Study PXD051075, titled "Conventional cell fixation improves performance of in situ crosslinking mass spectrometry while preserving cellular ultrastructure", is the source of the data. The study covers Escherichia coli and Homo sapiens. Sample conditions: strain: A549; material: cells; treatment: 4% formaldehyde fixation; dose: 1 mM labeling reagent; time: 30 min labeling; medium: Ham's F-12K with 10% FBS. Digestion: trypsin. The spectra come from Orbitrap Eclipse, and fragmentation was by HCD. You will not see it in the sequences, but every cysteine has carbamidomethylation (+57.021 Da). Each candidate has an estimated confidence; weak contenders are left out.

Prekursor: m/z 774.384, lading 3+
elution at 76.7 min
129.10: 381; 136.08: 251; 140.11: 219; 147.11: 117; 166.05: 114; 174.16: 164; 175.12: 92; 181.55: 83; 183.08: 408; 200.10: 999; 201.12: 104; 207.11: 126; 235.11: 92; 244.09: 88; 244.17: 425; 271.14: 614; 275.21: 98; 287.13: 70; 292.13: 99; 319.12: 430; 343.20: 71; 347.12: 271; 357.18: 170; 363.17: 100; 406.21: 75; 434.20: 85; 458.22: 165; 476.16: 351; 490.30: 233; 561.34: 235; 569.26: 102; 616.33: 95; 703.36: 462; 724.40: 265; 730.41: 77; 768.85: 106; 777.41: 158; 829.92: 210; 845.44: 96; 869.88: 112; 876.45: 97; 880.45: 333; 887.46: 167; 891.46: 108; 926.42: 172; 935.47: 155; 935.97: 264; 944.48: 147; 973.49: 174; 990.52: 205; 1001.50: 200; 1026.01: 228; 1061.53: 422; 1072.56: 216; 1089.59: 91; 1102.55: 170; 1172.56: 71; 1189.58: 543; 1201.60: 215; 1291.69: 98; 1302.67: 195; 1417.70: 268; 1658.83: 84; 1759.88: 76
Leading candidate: AQAYQTGK[+56.0262]DISTNYYASQKK (highly likely, 90%)
PTMs: propionylation on K8
Elemental formula: C102H157N27O35
Calculated monoisotopic mass: 2320.1335 Da
Matched intensity: 63%
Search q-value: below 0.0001
Protein: Endoplasmin (HSP90B1, P14625)
Position in protein: 664-683
Neutral mass: 2320.130 Da
Residues whose order the peaks leave open: A1-Q2, G7-K8, S17-Q18
Annotated peaks: 147.11 -> y1, 275.21 -> y2, 490.30 -> y4, 561.34 -> y5, 724.40 -> y6, 887.46 -> y7, 1001.50 -> y8, 1102.55 -> y9, 1189.58 -> y10, 1302.67 -> y11, 1417.70 -> y12, 1658.83 -> y14, 829.92 -> y14++, 1759.88 -> y15, 880.45 -> y15++, 944.48 -> y16++, 1026.01 -> y17++, 1061.53 -> y18++, 200.10 -> b2, 271.14 -> b3, 434.20 -> b4, 129.10 -> y1-H2O, 1172.56 -> y10-NH3, 935.47 -> y16-H2O++, 935.97 -> y16-NH3++, 183.08 -> b2-NH3, 406.21 -> a4, 201.12 -> int(IS), 207.11 -> int(AY-CO), 235.11 -> int(AY), 287.13 -> int(QTG), 292.13 -> int(YQ), 343.20 -> int(TGK[+56.0262]), 357.18 -> int(GK[+56.0262]D), 363.17 -> int(QAY), 458.22 -> int(TGK[+56.0262]D), 136.08 -> immonium Y